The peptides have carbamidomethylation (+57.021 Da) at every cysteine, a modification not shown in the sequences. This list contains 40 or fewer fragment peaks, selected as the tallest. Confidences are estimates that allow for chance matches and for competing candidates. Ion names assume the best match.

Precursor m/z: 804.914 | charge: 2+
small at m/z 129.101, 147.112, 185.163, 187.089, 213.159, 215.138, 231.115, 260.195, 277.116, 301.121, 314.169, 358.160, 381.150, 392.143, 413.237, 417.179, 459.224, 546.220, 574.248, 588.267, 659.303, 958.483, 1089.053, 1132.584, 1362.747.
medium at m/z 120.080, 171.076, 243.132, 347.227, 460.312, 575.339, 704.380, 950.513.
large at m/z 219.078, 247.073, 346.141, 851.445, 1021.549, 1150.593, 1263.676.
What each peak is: 120.08 (imm. F), 129.10 (y1-18), 147.11 (y1), 185.16 (VI-28 internal), 213.16 (VI internal), 215.14 (IE-28 internal), 219.08 (a2), 231.12 (MV internal), 243.13 (IE internal), 247.07 (b2), 260.20 (y2), 277.12 (FE internal), 314.17 (IEA internal), 346.14 (b3), 347.23 (y3), 358.16 (EDL internal), 392.14 (FED internal), 413.24 (VIEA internal), 459.22 (b4), 460.31 (y4), 575.34 (y5), 588.27 (b5), 659.30 (b6), 704.38 (y6), 851.45 (y7), 950.51 (y8), 1021.55 (y9), 1132.58 (y10-18), 1150.59 (y10), 1263.68 (y11), 1362.75 (y12)
Peptide call: DMVIEAVFEDLSLK
Match probability: 99%
Molecular formula: C72H117N15O24S; Matched intensity: 94%; Protein match: Trifunctional enzyme subunit alpha, mitochondrial (HADHA, P40939); Residues: 442-455; Species: Homo sapiens; Order not fixed by the main ion series: D1-M2

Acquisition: The sample comes from Homo sapiens. Acquired with HCD fragmentation.